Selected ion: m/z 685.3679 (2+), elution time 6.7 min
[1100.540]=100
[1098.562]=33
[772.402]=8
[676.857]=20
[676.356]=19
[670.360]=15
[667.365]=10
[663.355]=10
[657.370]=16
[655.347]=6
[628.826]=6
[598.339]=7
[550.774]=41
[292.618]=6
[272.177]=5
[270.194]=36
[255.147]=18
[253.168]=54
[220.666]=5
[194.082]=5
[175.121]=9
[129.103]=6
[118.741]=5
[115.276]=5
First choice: LRPGSSSSPTGAPR (fairly confident)
Formula: C56H96N20O20 | Calculated mass: 1368.7110 Da | Bond coverage: 6 of 13 | Source protein: Peptidase (C3Y92_13915, A0A4P6HSB9) | Position in protein: 217-230 | Order not shown by the fragments: P3-S6, P9-A12
Assigned peaks: 175.121 y1 | 272.177 y2 | 1100.540 y12 | 550.774 y12²⁺ | 628.826 y13²⁺ | 270.194 b2 | 598.339 b6 | 772.402 b8 | 1098.562 b12 | 255.147 y2-NH3 | 253.168 b2-NH3 | 667.365 b7-H2O | 676.356 parent-H2O²⁺ | 676.857 parent-NH3²⁺

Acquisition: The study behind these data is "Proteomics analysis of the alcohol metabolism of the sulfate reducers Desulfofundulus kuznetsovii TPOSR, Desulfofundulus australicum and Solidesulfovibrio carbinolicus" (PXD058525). The sample: material: cells; genotype: wild type; treatment: electron donor: ethanol; dose: 20 mM; medium: sulfate basal medium with cobalt and vitamin B12; time: mid-exponential phase. Proteins were subjected to digestion with trypsin. Run on Orbitrap Exploris 480, fragmented with HCD.